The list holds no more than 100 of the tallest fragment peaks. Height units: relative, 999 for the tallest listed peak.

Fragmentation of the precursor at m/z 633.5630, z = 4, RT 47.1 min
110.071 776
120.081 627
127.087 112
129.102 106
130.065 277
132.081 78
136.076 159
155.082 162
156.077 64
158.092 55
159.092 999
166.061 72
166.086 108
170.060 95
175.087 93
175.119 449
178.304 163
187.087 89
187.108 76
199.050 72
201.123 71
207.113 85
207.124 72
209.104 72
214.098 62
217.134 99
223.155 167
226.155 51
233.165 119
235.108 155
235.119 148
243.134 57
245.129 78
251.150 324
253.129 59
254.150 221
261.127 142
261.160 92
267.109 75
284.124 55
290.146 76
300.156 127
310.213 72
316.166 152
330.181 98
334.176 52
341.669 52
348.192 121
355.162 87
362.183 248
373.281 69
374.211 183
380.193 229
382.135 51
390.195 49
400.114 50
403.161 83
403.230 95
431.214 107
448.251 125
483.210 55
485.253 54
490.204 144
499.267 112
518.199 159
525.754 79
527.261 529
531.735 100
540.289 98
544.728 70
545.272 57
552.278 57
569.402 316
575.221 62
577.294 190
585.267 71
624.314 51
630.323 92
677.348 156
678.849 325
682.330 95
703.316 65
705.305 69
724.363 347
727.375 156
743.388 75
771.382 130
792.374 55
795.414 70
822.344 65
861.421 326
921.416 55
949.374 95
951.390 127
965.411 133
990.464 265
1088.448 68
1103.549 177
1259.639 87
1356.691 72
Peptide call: (pyro)-QGDPHGKFDLPPGVLEHFETATR (0.99)
PTMs: cyclisation to pyroglutamate on the N-terminus
Chemical formula: C114H167N31O35
Monoisotopic mass: 2530.2241 Da
Precursor error: -0.5 ppm
Bond coverage: 14 of 22
Observed mass: 2530.223 Da
Stretches of unproven order: Q1-H5, F8-D9, G13-V14, T20-T22
Assigned peaks:
- imm H, 110.071
- imm F, 120.081
- y(1)-NH3, 158.092
- y(1), 175.119
- b(7)+++, 235.108
- internal PGV, 254.150
- y(3)-NH3, 330.181
- internal LEH-H2O, 362.183
- internal LEH, 380.193
- y(7)++, 431.214
- y(4), 448.251
- b(9)++, 483.210
- y(13)+++, 485.253
- a(5), 490.204
- b(5), 518.199
- internal LEHF, 527.261
- y(9)++, 552.278
- b(6), 575.221
- y(5), 577.294
- y(11)++, 630.323
- y(12)++, 678.849
- internal PHGKFD, 682.330
- b(7), 703.316
- y(6), 724.363
- y(13)++, 727.375
- y(7), 861.421
- b(9), 965.411
- y(8), 990.464
- y(9), 1103.549
- y(11), 1259.639
- y(12), 1356.691

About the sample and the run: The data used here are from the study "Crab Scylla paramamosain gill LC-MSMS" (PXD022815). The sample was prepared from Scylla paramamosain. Enzymatic digestion was performed using trypsin. The peptide ions were fragmented by HCD; the mass spectrometer was Orbitrap Fusion Lumos.